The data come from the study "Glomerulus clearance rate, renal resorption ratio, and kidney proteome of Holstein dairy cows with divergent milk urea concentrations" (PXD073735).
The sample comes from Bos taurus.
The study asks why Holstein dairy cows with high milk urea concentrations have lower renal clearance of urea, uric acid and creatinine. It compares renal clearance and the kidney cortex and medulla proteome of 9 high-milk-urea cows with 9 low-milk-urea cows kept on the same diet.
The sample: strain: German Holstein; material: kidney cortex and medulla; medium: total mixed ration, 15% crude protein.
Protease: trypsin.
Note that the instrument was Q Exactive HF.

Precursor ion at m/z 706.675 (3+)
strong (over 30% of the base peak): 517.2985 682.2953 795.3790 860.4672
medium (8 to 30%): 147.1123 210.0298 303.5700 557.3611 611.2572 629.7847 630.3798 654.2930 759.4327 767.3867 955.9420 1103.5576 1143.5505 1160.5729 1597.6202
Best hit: HIDC(+71.04)AAIYGNETEIGEALK
Conf.: 99%
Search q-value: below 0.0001; Protein's organism: Bos taurus
Ions assigned: {"y1": 147.1123, "y5": 517.2985, "y6": 630.3798, "y7": 759.4327, "y8": 860.4672, "y10": 1103.5576, "y11": 1160.5729, "b5": 611.2572, "b6": 682.2953, "b7": 795.3790, "b11^2+": 629.7847, "y11-NH3": 1143.5505, "a7": 767.3867}